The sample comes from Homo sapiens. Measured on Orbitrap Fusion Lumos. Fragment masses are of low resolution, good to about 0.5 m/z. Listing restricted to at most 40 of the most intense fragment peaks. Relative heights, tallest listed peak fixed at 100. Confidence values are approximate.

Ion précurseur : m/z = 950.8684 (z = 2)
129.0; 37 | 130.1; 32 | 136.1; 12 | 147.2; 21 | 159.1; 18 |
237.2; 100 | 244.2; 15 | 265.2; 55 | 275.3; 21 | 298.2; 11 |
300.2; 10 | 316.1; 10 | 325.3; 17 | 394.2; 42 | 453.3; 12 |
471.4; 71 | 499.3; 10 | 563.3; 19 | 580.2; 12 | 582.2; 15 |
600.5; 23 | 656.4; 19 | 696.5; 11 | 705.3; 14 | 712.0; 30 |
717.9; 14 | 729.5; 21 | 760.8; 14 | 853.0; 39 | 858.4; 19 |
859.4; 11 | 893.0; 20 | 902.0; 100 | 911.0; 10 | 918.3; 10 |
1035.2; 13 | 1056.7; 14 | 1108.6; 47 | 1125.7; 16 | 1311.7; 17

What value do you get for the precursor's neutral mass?
The neutral mass is 1899.722 Da, from (m/z − 1.00728) × 2.

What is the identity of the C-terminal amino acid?
Residue: lysine (K).

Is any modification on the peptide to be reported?
Yes. The peptide carries the following: phosphorylation on S5 and phosphorylation on S6.

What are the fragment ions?
* 147.2 = y1
* 275.3 = y2
* 471.4 = y4
* 600.5 = y5
* 729.5 = y6
* 858.4 = y7
* 265.2 = b2
* 394.2 = b3
* 580.2 = b4
* 453.3 = y4-18
* 1056.7 = y9-98
* 705.3 = y11-98(2+)
* 237.2 = a2
* 902.0 = precursor-98(2+)
* 136.1 = Imm-Y
* 159.1 = Imm-W
* 859.4 = y7 iso1

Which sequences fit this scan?
* TYEWS(ph)S(ph)EEEEPVKK (confidence 99%)

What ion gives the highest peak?
What appears at m/z 237.2 is a2, namely the first 2 residues (TY), charge 1+, minus CO.

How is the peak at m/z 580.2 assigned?
The ion at m/z 580.2 is b4, corresponding to the first 4 residues (TYEW), charge 1+.

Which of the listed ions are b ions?
b2, b3 and b4.